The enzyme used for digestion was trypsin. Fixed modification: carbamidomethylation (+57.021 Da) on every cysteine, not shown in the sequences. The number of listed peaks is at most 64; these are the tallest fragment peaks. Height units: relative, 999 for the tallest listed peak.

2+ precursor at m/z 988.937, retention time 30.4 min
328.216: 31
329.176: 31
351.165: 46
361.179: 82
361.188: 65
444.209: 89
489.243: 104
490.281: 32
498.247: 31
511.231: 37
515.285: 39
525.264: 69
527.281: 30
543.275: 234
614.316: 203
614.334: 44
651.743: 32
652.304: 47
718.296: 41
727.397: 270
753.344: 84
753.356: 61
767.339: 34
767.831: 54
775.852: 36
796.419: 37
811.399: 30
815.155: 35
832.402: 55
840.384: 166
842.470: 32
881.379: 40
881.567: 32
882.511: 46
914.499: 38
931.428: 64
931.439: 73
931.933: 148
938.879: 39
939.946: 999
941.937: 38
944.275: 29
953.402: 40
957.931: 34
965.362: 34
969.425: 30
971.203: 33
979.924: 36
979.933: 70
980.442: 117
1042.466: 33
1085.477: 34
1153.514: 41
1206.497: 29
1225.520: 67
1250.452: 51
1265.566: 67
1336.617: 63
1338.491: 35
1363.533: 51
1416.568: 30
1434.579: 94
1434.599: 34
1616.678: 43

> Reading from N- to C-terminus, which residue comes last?
Arginine, R.

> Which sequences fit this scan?
SQIDVALS(+79.97)QDSTYQGER
Est. probability: 98%

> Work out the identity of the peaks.
329.18	b3
361.18	y3
444.21	b4
489.24	y4
515.29	a5
525.26	b5-H2O
543.28	b5
614.32	b6
652.30	y5
727.40	b7
753.36	y6
767.34	y13^2
775.85	y14-H3PO4^2
796.42	b8-H3PO4
832.40	y15-H3PO4^2
840.38	y7
881.38	y15^2
939.95	precursor-H3PO4^2
979.93	precursor-H2O^2
980.44	precursor-H2O^2 iso1
1206.50	b11-H2O
1250.45	y10
1265.57	y11-H3PO4
1336.62	y12-H3PO4
1363.53	y11
1416.57	y12-H2O
1434.60	y12
1616.68	b14

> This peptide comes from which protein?
Regulator of nonsense transcripts 1 (UPF1, Q92900), residues 1100 to 1116.

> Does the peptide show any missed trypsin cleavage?
None.